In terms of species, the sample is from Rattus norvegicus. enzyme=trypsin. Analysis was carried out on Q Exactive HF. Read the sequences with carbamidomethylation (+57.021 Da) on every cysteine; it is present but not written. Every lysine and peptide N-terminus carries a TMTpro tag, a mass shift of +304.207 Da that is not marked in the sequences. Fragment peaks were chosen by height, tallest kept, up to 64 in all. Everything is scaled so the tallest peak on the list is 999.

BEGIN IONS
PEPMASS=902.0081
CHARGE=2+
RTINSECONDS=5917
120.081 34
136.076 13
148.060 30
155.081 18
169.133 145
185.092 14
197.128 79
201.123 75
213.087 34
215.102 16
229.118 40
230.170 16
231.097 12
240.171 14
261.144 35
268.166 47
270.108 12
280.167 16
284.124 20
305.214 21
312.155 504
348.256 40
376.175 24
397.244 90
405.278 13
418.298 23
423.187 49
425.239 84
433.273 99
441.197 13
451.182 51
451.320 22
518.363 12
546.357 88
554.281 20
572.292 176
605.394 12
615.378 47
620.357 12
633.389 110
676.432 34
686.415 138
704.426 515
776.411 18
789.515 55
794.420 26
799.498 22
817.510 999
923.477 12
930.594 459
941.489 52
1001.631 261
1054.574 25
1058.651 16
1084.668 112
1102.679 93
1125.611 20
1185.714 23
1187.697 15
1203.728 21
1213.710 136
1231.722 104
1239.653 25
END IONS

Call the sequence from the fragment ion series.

Precursor neutral mass is 1802.002 Da (m/z 902.0081, charge state 2+).

y series, read from the C-terminus, beginning at water plus a proton (19.018):
y1 148.060: +129.042 = E
y2 261.144: +113.084 = L/I
y3 376.175: +115.031 = D
y5 572.292: +196.117 = maybe P + V; order not shown
From the last y ion up to MH+: 1230.72 = an open gap

b series from the N-terminal end, starting value H+ (1.007):
b1 433.273: +432.266 = Q with the terminal +304.21
b2 546.357: +113.084 = L/I
b3 633.389: +87.032 = S
b4 704.426: +71.037 = A
b5 817.510: +113.084 = L/I
b6 930.594: +113.084 = L/I
b7 1001.631: +71.037 = A
b8 1102.679: +101.048 = T
b9 1231.722: +129.043 = E

That gives QLSALLATE[196.117]DLE; these steps do not settle the rest. L stands for leucine or isoleucine, which have the same mass.

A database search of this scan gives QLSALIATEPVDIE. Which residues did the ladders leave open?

196.117 Da is PV, whose residues add up to 196.121.
Peptide mass: 1802.000 Da (calculated).

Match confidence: 99%
Peaks accounted for: b5 = 817.510, b4 = 704.426, PVD internal = 312.155, b6 = 930.594, b7 = 1001.631, y5 = 572.292, PV-CO internal = 169.133, b4-H2O = 686.415, b9-H2O = 1213.710, b8-H2O = 1084.668, b3 = 633.389, b9 = 1231.722, b1 = 433.273, b8 = 1102.679, b2 = 546.357, PVDI internal = 425.239, PV internal = 197.128, LS internal = 201.123, a5 = 789.515, b3-H2O = 615.378, DI internal = 229.118, y2 = 261.144, a4 = 676.432, TE-H2O internal = 213.087, y1 = 148.060, y12-H2O = 1239.653, y3 = 376.175, b5-H2O = 799.498, a9 = 1203.728, cleaved tag = 305.214, y5-H2O = 554.281, VD internal = 215.102, EPVD internal = 441.197, a1 = 405.278, a3 = 605.394, TE internal = 231.097, a2 = 518.363